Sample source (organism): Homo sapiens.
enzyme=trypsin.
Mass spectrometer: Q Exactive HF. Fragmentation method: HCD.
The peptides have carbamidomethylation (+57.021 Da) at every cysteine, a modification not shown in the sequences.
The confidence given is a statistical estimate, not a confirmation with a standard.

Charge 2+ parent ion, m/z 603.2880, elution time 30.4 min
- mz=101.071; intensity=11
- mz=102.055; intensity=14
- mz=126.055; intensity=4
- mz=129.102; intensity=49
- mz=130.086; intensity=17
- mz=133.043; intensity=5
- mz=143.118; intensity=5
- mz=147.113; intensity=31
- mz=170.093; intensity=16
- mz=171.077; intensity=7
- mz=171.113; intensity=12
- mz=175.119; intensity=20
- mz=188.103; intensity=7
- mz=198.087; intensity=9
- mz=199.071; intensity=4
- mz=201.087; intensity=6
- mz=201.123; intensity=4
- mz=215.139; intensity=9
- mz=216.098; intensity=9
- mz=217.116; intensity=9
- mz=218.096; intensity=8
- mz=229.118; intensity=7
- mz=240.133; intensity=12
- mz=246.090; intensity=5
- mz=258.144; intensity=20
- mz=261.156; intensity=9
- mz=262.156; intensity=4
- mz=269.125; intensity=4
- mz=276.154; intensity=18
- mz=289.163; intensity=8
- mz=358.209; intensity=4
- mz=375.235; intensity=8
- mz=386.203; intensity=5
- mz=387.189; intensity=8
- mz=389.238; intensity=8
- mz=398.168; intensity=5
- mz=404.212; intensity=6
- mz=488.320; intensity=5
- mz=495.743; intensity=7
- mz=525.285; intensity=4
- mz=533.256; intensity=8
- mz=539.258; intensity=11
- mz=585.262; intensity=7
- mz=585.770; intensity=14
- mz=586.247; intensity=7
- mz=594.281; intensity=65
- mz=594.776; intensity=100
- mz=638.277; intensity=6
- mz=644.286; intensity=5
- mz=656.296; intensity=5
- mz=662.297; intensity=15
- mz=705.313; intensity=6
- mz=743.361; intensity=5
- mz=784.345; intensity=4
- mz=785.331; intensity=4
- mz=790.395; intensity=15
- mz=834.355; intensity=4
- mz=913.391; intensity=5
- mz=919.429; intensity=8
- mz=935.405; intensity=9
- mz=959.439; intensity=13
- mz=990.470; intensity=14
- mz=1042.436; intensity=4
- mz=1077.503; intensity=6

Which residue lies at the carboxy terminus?
Lysine (K).

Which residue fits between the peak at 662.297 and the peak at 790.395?
For a gap of 128.098, the match is lysine (K), with residue mass 128.095.

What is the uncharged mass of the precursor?
Neutral mass: 1204.561 Da; formula: (m/z − 1.00728) × 2.

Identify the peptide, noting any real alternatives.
{"QSAEKEEQEK": "firm, 99%"}

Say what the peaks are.
101.071 a1
102.055 imm. E
129.102 y1-18
130.086 y1-17
147.113 y1
188.103 a2
198.087 b2-18
199.071 b2-17
201.087 internal AE
216.098 b2
258.144 y2-18
269.125 b3-18
276.154 y2
386.203 y3-18
387.189 y3-17
398.168 b4-18
404.212 y3
495.743 y8^2
533.256 y4
539.258 y9^2
594.281 parent-18^2
594.776 parent-17^2
644.286 y5-18
656.296 b6-17
662.297 y5
784.345 b7-18
785.331 b7-17
790.395 y6
913.391 b8-17
919.429 y7
990.470 y8
1042.436 b9-17
1077.503 y9